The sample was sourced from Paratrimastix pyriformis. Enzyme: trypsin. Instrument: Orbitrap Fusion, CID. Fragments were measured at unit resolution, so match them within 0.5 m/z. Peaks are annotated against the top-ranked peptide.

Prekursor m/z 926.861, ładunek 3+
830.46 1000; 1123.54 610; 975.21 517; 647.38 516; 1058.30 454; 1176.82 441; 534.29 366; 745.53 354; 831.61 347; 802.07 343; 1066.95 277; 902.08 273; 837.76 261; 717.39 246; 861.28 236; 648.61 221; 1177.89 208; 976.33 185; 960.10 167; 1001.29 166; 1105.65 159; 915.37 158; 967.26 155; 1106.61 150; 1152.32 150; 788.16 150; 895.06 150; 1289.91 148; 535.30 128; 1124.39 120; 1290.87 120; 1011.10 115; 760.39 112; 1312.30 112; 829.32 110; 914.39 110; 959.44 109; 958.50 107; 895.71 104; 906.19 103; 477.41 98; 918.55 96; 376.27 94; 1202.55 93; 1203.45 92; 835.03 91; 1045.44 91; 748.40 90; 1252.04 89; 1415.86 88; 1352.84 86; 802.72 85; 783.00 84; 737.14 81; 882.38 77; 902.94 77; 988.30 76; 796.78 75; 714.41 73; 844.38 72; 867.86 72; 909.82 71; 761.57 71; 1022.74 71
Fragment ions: y1 = 376.27, y2 = 477.41, y3 = 534.29, y4 = 647.38, y5 = 760.39, y8 = 1105.65, y9 = 1176.82, y16^2+ = 975.21, b5 = 717.39, b6 = 830.46, b11 = 1352.84, b12^2+ = 745.53, b13^2+ = 802.07, b14^2+ = 837.76, b15^2+ = 902.08, y6-NH3 = 844.38, y7-H2O = 958.50, y17-H2O^2+ = 1022.74, b16^2+ or y7-NH3 = 959.44, y18^2+ or b18^2+ = 1066.95, y19^2+ or b19^2+ = 1123.54, y3 isotope = 535.30, y5 isotope = 761.57, b6 isotope = 831.61, y9 isotope = 1177.89
Assignment: (tmt)-DTSLALPPLNTHLAEN(deam)TILGTK(tmt), confident, 98%
Mods: a TMT 6/10/11-plex tag on the N-terminus, deamidation on N16 and a TMT 6/10/11-plex tag on K22; Molecular formula: C118[13C]8H210N28[15N]2O39; Monoisotopic mass: 2777.5581 Da; Matched intensity: 58%; Bonds covered: 12 of 21; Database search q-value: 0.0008; Source protein: Acetyl-CoA synthetase (PAPYR_6378, A0ABQ8UIG0); Organism: Paratrimastix pyriformis; Observed mass: 2777.561 Da; Residues whose order the peaks leave open: D1-A5, P7-T11, N16-T17